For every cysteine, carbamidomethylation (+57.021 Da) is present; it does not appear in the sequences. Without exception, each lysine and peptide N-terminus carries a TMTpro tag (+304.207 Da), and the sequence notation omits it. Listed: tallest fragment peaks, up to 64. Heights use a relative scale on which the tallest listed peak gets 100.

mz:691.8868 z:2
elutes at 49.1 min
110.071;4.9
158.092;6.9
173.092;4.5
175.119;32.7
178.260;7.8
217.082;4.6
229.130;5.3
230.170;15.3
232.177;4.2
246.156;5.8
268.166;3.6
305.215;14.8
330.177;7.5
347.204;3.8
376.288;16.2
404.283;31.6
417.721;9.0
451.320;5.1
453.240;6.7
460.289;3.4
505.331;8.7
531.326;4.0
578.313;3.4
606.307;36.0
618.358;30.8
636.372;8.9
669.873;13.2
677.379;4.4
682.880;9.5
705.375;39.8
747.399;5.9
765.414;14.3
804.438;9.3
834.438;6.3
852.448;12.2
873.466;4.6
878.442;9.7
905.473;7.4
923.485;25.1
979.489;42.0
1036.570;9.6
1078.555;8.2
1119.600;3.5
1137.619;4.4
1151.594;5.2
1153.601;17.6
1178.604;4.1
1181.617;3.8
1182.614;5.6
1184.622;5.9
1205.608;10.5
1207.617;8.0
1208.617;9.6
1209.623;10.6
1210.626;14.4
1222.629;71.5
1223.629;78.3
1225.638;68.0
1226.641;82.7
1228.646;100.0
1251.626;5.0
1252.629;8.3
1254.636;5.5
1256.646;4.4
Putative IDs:
1. VTMESALTAR: very strong
Modified residues: only the fixed ones; Elemental formula: C52[13C]7H104N14[15N]2O19S; Theoretical neutral mass: 1381.7560 Da; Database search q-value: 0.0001; Source protein: Unconventional myosin-Ic (Myo1c, Q9WTI7); Protein positions: 34-43; Species: Mus musculus; Precursor neutral mass: 1381.759 Da
Assignments:
110.071;4.9 [?]
158.092;6.9 [y(1)-NH3]
173.092;4.5 [?]
175.119;32.7 [y(1)]
178.260;7.8 [?]
217.082;4.6 [?]
229.130;5.3 [y(2)-NH3]
230.170;15.3 [?]
232.177;4.2 [?]
246.156;5.8 [y(2)]
268.166;3.6 [?]
305.215;14.8 [tag ion]
330.177;7.5 [y(3)-NH3]
347.204;3.8 [y(3)]
376.288;16.2 [a(1)]
404.283;31.6 [b(1)]
417.721;9.0 [?]
451.320;5.1 [?]
453.240;6.7 [?]
460.289;3.4 [y(4)]
505.331;8.7 [b(2)]
531.326;4.0 [y(5)]
578.313;3.4 [?]
606.307;36.0 [?]
618.358;30.8 [y(6)]
636.372;8.9 [b(3)]
669.873;13.2 [?]
677.379;4.4 [?]
682.880;9.5 [p-H2O++]
705.375;39.8 [?]
747.399;5.9 [y(7)]
765.414;14.3 [b(4)]
804.438;9.3 [?]
834.438;6.3 [b(5)-H2O]
852.448;12.2 [b(5)]
873.466;4.6 [?]
878.442;9.7 [y(8)]
905.473;7.4 [b(6)-H2O]
923.485;25.1 [b(6)]
979.489;42.0 [y(9)]
1036.570;9.6 [b(7)]
1078.555;8.2 [?]
1119.600;3.5 [b(8)-H2O]
1137.619;4.4 [b(8)]
1151.594;5.2 [?]
1153.601;17.6 [?]
1178.604;4.1 [?]
1181.617;3.8 [?]
1182.614;5.6 [?]
1184.622;5.9 [?]
1205.608;10.5 [?]
1207.617;8.0 [?]
1208.617;9.6 [?]
1209.623;10.6 [?]
1210.626;14.4 [?]
1222.629;71.5 [?]
1223.629;78.3 [?]
1225.638;68.0 [?]
1226.641;82.7 [?]
1228.646;100.0 [?]
1251.626;5.0 [?]
1252.629;8.3 [?]
1254.636;5.5 [?]
1256.646;4.4 [?]

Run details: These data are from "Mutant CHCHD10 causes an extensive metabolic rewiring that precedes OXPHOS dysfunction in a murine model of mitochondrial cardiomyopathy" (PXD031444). Source organism: Mus musculus. Conditions of this sample: material: heart. Protein cleavage by trypsin. Mass spectrometer Orbitrap Fusion Lumos, fragmentation HCD.